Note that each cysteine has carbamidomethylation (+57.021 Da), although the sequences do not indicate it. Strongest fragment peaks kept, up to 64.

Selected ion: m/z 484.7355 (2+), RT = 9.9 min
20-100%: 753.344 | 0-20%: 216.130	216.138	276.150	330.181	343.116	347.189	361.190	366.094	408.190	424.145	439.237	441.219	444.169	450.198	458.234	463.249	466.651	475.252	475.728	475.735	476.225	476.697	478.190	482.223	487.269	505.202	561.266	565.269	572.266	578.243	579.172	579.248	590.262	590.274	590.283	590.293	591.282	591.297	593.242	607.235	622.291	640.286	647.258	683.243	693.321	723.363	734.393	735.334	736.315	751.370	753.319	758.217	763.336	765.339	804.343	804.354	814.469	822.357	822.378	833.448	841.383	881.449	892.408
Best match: SKYDQAEK
Chance of being right: 0.99
PTMs: none | Chemical formula: C41H65N11O16 | Precursor mass error: -4.8 ppm | Intensity explained: 54% | Bond coverage: 7 of 7 | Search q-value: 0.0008 | Source protein: Tungsten-containing aldehyde ferredoxin oxidoreductase (NEF87_000184, A0ABY6HK49) | Residues: 477-484 | Stretches of unproven order: none
Ions assigned: 753.34 [y6], 441.22 [y7^2], 822.36 [b7], 475.74 [p-H2O^2], 475.25 [y4], 476.23 [p-NH3^2], 622.29 [b5], 361.19 [b3-H2O], 216.14 [b2], 736.32 [y6-NH3], 693.32 [b6], 347.19 [y3], 735.33 [y6-H2O], 572.27 [y5-H2O], 881.45 [y7], 804.35 [b7-H2O], 590.27 [y5]

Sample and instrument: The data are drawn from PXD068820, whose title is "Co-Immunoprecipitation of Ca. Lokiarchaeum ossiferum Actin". This one is from Candidatus Lokiarchaeum ossiferum. The sample: material: formaldehyde-crosslinked cell lysate; treatment: IgG beads (control); extract: immunoprecipitation, on-bead digest. Digestion: trypsin. Acquired on timsTOF HT.